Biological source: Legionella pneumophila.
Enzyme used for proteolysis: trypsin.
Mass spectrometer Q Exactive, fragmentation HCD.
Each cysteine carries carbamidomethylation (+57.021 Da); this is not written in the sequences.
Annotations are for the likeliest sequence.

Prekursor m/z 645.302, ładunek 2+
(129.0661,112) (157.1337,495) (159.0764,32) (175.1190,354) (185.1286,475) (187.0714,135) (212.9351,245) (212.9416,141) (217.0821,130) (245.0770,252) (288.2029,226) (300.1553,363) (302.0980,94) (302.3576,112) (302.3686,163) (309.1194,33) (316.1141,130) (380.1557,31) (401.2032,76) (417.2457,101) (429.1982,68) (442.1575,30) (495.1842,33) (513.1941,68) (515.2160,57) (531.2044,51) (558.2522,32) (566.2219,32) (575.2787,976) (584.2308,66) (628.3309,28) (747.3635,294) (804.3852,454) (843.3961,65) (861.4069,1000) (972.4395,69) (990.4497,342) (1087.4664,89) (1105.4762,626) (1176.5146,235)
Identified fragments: y1 +R 175.1190 | y5 575.2787 | y7 +TA 747.3635 | y8 +G 804.3852 | y9 +G 861.4069 | y10 +E 990.4497 | y11 +D 1105.4762 | y12 +A 1176.5146 | b2 +IA 185.1286 | b3 +D 300.1553 | b4 +E 429.1982 | y5-NH3 558.2522 | y9-H2O 843.3961 | y10-H2O 972.4395 | y11-H2O 1087.4664 | a2 157.1337 | a4 401.2032 | int GT 159.0764 | int AD 187.0714 | int DE-CO 217.0821 | int DE 245.0770 | int DEG 302.0980 | int ADE 316.1141
Hits:
1) IADEGGTAPTSDR | 99%
Molecular formula: C51H84N16O23
Cleavages seen: 8 of 12
Cleavage: one end was not made by the enzyme
Residues the ladder does not order: T7-A8, P9-D12